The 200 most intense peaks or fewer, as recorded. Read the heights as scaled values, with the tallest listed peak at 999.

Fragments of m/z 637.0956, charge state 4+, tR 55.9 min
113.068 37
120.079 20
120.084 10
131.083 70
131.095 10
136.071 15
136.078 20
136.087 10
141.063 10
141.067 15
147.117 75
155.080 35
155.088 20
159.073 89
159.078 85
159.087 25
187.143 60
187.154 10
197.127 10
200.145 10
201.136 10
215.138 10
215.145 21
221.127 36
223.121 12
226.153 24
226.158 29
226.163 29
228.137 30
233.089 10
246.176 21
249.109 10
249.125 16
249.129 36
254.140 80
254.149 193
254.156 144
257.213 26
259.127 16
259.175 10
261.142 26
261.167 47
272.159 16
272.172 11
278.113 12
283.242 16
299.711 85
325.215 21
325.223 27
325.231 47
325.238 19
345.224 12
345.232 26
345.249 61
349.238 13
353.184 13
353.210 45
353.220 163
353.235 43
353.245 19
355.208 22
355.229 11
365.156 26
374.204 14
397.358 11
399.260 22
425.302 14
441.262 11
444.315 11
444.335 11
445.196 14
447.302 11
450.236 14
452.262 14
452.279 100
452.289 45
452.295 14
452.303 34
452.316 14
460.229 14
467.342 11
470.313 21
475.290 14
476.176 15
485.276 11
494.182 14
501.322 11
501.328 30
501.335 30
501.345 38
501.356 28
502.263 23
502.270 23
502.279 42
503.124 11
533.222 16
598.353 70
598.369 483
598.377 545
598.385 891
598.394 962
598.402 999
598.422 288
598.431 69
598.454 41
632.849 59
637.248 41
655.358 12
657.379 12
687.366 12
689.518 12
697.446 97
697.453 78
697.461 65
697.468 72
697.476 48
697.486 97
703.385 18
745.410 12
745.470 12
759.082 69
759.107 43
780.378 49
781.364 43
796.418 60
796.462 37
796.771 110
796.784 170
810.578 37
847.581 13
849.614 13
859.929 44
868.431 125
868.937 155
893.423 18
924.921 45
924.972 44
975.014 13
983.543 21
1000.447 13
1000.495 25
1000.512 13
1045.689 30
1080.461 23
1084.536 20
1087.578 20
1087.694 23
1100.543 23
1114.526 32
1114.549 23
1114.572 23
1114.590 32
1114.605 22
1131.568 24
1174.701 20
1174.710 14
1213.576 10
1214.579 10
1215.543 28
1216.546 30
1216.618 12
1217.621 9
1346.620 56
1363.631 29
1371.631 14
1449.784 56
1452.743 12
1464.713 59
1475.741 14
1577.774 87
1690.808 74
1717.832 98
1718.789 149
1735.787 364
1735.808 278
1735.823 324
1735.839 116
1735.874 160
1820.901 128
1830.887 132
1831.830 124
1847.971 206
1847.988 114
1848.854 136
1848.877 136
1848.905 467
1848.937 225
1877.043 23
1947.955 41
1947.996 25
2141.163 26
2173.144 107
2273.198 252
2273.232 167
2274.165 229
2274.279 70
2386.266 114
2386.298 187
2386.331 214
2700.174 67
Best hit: GTLTFLTHENKESYNIVPGVVVK - 0.90
Modified residues: none
Formula: C116H185N29O35
Theoretical neutral mass: 2544.3588 Da
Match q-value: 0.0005
Neutral mass: 2544.353 Da
Ion assignments: 120.079 [F immonium]; 131.083 [a2]; 136.078 [Y immonium]; 141.067 [b2-H2O]; 159.078 [b2]; 246.176 [y2]; 254.149 [b3-H2O]; 272.159 [b3]; 345.249 [y3]; 349.238 [y7(2+)]; 353.220 [internal VPGV]; 444.315 [y4]; 452.289 [internal PGVVV]; 475.290 [internal LTFL]; 501.335 [y5]; 502.263 [b5-H2O]; 598.394 [y6]; 632.849 [precursor-NH3(4+)]; 697.461 [y7]; 868.431 [b15(2+)]; 868.937 [b15(2+) 13C]; 924.972 [b16(2+)]; 1000.512 [b9]; 1114.549 [b10]; 1174.701 [y11]; 1717.832 [b15-H2O]; 1718.789 [b15-NH3]; 1735.823 [b15]; 1830.887 [b16-H2O]; 1848.905 [b16]; 1947.955 [b17]; 2173.144 [y19]; 2274.165 [y20]

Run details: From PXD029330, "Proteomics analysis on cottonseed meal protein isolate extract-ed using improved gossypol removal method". Sample origin: Gossypium hirsutum. Sample details: material: cottonseed meal protein isolate; treatment: gossypol removal (phosphoric acid in ethanol). Proteins were subjected to digestion with trypsin. Recorded on TripleTOF 6600.